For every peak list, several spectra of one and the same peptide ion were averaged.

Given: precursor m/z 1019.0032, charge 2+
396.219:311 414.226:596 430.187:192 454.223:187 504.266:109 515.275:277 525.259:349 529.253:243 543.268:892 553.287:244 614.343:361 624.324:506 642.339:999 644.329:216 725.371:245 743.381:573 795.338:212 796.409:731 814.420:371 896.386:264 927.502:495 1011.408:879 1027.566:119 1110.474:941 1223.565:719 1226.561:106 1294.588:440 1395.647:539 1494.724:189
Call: GLTAAEVTALVDTC(+57.02)MDLTR
ID confidence: 0.99
Modifications: carbamidomethylation on C14; Chemical formula: C84H145N23O31S2; Bond coverage: 10 of 18; Stretches of unproven order: G1-A5, C14-M15, D16-R19
Ion assignments:
504.27	y4
795.34	y6
896.39	y7
1011.41	y8
1110.47	y9
1223.57	y10
1294.59	y11
1395.65	y12
1494.72	y13
414.23	b5
543.27	b6
642.34	b7
743.38	b8
814.42	b9
927.50	b10
396.22	b5-18
525.26	b6-18
624.32	b7-18
725.37	b8-18
796.41	b9-18
515.28	a6
614.34	a7

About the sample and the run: The sample originates from Zea mays. The fragments were produced by CID.